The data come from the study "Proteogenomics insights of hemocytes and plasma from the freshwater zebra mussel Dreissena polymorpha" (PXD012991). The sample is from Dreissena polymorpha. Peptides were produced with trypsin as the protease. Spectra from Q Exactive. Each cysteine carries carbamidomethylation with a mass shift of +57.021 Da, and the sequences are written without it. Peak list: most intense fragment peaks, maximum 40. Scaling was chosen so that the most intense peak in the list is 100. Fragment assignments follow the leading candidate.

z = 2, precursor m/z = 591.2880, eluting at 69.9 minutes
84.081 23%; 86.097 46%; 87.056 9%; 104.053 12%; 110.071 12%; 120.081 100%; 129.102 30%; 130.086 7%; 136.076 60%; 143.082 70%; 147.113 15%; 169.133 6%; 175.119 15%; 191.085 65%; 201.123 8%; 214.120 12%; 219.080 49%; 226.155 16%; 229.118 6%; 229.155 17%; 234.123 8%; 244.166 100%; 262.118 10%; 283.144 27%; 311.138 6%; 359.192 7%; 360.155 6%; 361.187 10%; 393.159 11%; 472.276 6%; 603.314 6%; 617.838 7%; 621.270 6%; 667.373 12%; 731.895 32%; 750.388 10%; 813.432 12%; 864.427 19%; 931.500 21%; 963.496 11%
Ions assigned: y1 147.113; y2 244.166; y3 359.192; y4 472.276; y5 603.314; y6 750.388; y7 864.427; y8 963.496; b2 219.080; y1-H2O 129.102; y1-NH3 130.086; y2-H2O 226.155; a2 191.085; LD-CO internal 201.123; VN internal 214.120; LD internal 229.118; NF-CO internal 234.123; NF internal 262.118; MLD internal 360.155; VNF internal 361.187; NFM internal 393.159; K-NH3 immonium 84.081; L/I immonium 86.097; N immonium 87.056; M immonium 104.053; F immonium 120.081
Match: SMVNFMLDPK
P(correct): 99%
Formula: C52H84N12O15S2 | Precursor mass error: -0.5 ppm | Backbone bonds with an ion: 8 of 9 | Taxon: Dreissena polymorpha | Order taken from the database: S1-M2